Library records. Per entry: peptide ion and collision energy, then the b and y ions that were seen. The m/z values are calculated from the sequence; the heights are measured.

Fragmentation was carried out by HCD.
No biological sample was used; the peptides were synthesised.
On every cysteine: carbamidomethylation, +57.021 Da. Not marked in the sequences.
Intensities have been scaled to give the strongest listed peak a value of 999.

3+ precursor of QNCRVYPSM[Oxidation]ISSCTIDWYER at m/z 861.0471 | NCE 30
175.119	160	y(1)
304.162	130	y(2)
467.225	220	y(3)
503.232	130	b(8)++
559.241	180	b(4)
576.750	320	b(9)++
633.292	140	b(10)++
653.304	529	y(4)
658.309	200	b(5)
676.808	100	b(11)++
768.331	539	y(5)
821.372	999	b(6)
880.885	160	y(14)++
881.415	420	y(6)
982.463	480	y(7)
1005.457	90	b(8)
1142.494	380	y(8)
1152.492	190	b(9)
1229.526	659	y(9)
1316.558	969	y(10)
1429.642	200	y(11)

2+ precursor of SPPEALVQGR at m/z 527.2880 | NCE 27
175.119	50	y(1)
185.092	250	b(2)
232.140	20	y(2)
282.145	20	b(3)
360.199	30	y(3)
411.187	30	b(4)
435.246	250	y(8)++
459.267	50	y(4)
482.225	20	b(5)
483.772	420	y(9)++
572.352	70	y(5)
595.309	40	b(6)
643.389	110	y(6)
772.431	100	y(7)
869.484	999	y(8)

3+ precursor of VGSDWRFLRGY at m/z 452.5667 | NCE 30
157.097	30	b(2)
239.103	10	y(2)
244.129	10	b(3)
499.272	430	y(7)++
556.785	20	y(8)++
600.301	130	y(9)++
628.812	999	y(10)++
655.356	20	y(5)

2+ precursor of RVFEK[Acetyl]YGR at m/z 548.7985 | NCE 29
175.119	549	y(1)
351.700	210	b(5)++
403.245	110	b(3)
532.288	819	b(4)
565.309	679	y(4)
694.352	80	y(5)
702.393	549	b(5)
841.420	699	y(6)
865.457	440	b(6)
922.478	709	b(7)
940.489	999	y(7)

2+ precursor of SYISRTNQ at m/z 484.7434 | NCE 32
147.076	40	y(1)
251.103	230	b(2)
261.119	20	y(2)
362.167	10	y(3)
518.268	40	y(4)
605.300	659	y(5)
607.320	30	b(5)
718.384	999	y(6)
822.410	50	b(7)
881.448	30	y(7)

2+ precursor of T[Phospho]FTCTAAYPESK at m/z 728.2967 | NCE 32
147.113	100	y(1)
234.145	500	y(2)
363.187	40	y(3)
430.137	10	b(3)
460.240	999	y(4)
513.732	10	y(9)++
623.304	250	y(5)
694.341	160	y(6)
765.378	210	y(7)
866.425	240	y(8)
1026.456	190	y(9)
1127.504	90	y(10)
1274.572	20	y(11)

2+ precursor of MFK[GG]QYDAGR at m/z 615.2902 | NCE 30
175.119	60	y(1)
232.140	80	y(2)
279.116	100	b(2)
303.178	360	y(3)
418.204	260	y(4)
476.236	480	y(7)++
521.254	480	b(3)
549.770	450	y(8)++
581.268	559	y(5)
649.313	50	b(4)
709.326	999	y(6)
927.403	30	b(6)
951.464	679	y(7)
998.440	10	b(7)
1098.533	120	y(8)

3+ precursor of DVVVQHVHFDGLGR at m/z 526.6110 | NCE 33
175.119	160	y(1)
215.103	939	b(2)
232.140	50	y(2)
314.171	300	b(3)
401.204	130	y(7)++
402.246	509	y(4)
413.239	50	b(4)
450.738	110	y(8)++
517.273	260	y(5)
519.267	619	y(9)++
583.297	360	y(10)++
588.793	30	b(10)++
632.831	999	y(11)++
664.341	390	y(6)
673.846	130	b(12)++
682.365	969	y(12)++
801.400	849	y(7)
900.469	330	y(8)
1037.528	190	y(9)
1165.586	40	y(10)

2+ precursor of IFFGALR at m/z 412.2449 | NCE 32
175.119	300	y(1)
261.160	140	b(2)
288.203	30	y(2)
359.240	30	y(3)
416.262	310	y(4)
563.330	999	y(5)
710.398	360	y(6)

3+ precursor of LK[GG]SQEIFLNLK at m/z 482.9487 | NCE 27
147.113	30	y(1)
260.197	40	y(2)
286.164	20	b(4)++
317.700	90	y(5)++
350.685	80	b(5)++
356.229	60	b(2)
374.240	140	y(3)
407.227	10	b(6)++
443.261	20	b(3)
487.324	280	y(4)
571.320	110	b(4)
634.392	999	y(5)
667.377	10	y(10)++
700.362	549	b(5)
747.476	170	y(6)
813.446	90	b(6)
876.519	40	y(7)
960.515	10	b(7)

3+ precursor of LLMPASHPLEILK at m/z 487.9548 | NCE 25
147.113	30	y(1)
227.175	350	b(2)
260.197	20	y(2)
356.734	10	y(6)++
358.216	10	b(3)
373.281	10	y(3)
425.263	10	y(7)++
468.779	30	y(8)++
504.298	40	y(9)++
552.824	999	y(10)++
618.344	929	y(11)++
674.886	110	y(12)++
712.460	100	y(6)
849.519	30	y(7)
936.551	40	y(8)
1007.588	30	y(9)
1089.576	20	b(10)
1104.641	40	y(10)

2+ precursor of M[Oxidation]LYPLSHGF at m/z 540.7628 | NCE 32
166.086	160	y(1)
223.108	30	y(2)
261.127	430	b(2)
329.171	90	y(6)++
360.167	210	y(3)
410.703	30	y(7)++
424.190	460	b(3)
447.199	290	y(4)
560.283	80	y(5)
657.336	999	y(6)
820.399	390	y(7)
933.483	30	y(8)

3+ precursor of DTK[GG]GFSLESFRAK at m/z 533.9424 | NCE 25
147.113	20	y(1)
217.082	120	b(2)
218.150	20	y(2)
304.679	90	y(5)++
369.201	150	y(6)++
425.743	50	y(7)++
459.220	160	b(3)
469.259	100	y(8)++
496.738	30	b(8)++
516.241	80	b(4)
521.319	70	y(4)
542.793	90	y(9)++
571.304	999	y(10)++
608.352	330	y(5)
663.310	40	b(5)
692.373	759	y(11)++
737.394	699	y(6)
750.342	80	b(6)
850.478	40	y(7)
863.426	50	b(7)
937.510	30	y(8)

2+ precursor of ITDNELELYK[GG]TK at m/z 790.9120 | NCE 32
147.113	100	y(1)
215.139	330	b(2)
248.160	280	y(2)
330.166	80	b(3)
444.209	90	b(4)
490.298	719	y(3)
573.251	280	b(5)
653.362	809	y(4)
686.336	50	b(6)
734.370	50	y(11)++
766.446	769	y(5)
815.378	70	b(7)
895.488	999	y(6)
928.462	20	b(8)
1008.572	919	y(7)
1137.615	250	y(8)
1251.658	190	y(9)
1366.685	370	y(10)
1467.733	150	y(11)